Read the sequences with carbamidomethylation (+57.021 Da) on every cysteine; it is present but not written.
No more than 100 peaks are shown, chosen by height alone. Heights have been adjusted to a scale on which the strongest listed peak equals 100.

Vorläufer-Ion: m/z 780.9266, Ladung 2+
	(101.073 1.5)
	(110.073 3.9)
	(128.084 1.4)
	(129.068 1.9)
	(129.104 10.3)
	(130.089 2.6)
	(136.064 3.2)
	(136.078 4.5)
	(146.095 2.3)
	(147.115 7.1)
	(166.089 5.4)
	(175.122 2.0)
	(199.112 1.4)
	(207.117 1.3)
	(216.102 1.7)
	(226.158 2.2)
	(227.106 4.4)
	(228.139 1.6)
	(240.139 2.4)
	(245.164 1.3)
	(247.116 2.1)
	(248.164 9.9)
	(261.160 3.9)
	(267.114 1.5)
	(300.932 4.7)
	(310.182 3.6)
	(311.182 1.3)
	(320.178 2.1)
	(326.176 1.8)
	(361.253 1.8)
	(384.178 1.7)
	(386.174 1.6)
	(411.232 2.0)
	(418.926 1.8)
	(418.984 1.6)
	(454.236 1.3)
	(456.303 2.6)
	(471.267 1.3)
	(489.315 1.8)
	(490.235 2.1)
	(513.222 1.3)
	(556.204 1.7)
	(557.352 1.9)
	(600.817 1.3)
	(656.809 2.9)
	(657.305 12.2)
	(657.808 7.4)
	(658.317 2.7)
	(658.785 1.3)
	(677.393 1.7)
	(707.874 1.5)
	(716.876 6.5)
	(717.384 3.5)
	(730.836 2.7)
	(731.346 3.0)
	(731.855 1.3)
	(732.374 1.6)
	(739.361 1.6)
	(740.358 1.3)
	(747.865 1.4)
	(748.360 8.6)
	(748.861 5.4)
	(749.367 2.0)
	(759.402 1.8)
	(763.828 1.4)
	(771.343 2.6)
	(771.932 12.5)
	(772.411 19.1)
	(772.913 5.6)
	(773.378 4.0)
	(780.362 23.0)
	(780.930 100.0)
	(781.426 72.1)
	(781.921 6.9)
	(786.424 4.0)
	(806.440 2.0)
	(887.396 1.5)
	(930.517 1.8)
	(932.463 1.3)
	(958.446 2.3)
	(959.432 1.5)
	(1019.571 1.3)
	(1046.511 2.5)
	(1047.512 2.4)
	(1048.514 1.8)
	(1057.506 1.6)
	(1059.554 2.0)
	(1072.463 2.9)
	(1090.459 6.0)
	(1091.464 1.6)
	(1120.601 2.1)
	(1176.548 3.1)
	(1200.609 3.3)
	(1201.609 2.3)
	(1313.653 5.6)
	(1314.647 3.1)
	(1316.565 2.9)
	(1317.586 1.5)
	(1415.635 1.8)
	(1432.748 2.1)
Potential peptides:
1. KPNTTNVESTGAITK (near certain, 99%)
PTMs: none
Elemental formula: C65H113N19O25
Mass error: +14.8 ppm
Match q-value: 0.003
Termini: one end was not made by the enzyme
Residues whose order the peaks leave open: N3-T4, T5-V7, S9-T10, G11-A12
Matched peaks:
ion	m/z
y1-H2O+	129.104
y1-NH3+	130.089
y1+	147.115
b2+	226.158
y2+	248.164
y3+	361.253
y5+	489.315
y7+	677.393
b14++	707.874
y14++	716.876
y14++ isotope	717.384
precursor-NH3++	772.411
precursor-NH3++ isotope	772.913
precursor++	780.930
precursor++ isotope	781.426
precursor++ 2nd isotope	781.921
y8+	806.440
y11+	1120.601
b12+	1200.609
b12+ isotope	1201.609
y14+	1432.748

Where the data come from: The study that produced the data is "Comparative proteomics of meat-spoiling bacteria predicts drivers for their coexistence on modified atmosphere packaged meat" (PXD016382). The sample: material: bacterial cells; medium: meat simulation medium; time: exponential growth phase. The protease here was trypsin. Mass spectrometer Q Exactive HF-X, fragmentation HCD.